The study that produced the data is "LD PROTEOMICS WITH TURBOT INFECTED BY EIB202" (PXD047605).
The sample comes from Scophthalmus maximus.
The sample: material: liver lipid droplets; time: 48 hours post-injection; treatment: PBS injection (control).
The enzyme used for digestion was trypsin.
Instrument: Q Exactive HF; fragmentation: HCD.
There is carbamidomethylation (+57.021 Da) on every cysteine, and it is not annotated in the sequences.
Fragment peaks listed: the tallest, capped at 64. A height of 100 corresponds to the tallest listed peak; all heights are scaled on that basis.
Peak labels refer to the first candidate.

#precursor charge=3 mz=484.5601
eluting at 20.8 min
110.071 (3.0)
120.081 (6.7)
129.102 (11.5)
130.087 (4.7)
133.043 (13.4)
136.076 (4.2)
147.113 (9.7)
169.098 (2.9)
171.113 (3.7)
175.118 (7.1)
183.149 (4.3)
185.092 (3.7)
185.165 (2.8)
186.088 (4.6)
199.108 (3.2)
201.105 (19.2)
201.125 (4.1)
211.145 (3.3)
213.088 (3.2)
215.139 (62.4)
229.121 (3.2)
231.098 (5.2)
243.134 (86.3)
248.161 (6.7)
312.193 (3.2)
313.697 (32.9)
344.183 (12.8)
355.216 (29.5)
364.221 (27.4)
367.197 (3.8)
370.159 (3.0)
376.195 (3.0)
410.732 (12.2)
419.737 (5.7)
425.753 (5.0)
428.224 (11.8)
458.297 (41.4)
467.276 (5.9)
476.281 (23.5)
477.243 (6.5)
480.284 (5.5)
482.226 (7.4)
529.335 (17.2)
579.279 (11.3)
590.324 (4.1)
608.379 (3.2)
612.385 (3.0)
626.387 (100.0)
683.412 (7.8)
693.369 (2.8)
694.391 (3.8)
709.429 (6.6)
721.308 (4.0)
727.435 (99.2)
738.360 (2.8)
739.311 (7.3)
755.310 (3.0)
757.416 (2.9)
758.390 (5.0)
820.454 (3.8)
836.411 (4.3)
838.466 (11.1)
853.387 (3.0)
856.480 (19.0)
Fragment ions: 175.118 y1, 201.125 a2, 229.121 b2, 376.195 y3, 477.243 y4, 590.324 y5
Candidates:
* IDEVEEM[+15.9949]LTSNR	90%
Calculated monoisotopic mass: 1450.6610 Da | Precursor mass error: -1.7 ppm | Cleavages seen: 5 of 11 | Neutral mass: 1450.658 Da | Order not fixed by the main ion series: I1-D2, E3-M7, S10-N11
Apparently also in the isolation window: LETPAPLTK/2 at m/z 485.28, with 147.113 y1, 243.134 b2, 248.161 y2, 344.183 b3, 458.297 y4, 529.335 y5, 626.387 y6, 727.435 y7, 856.480 y8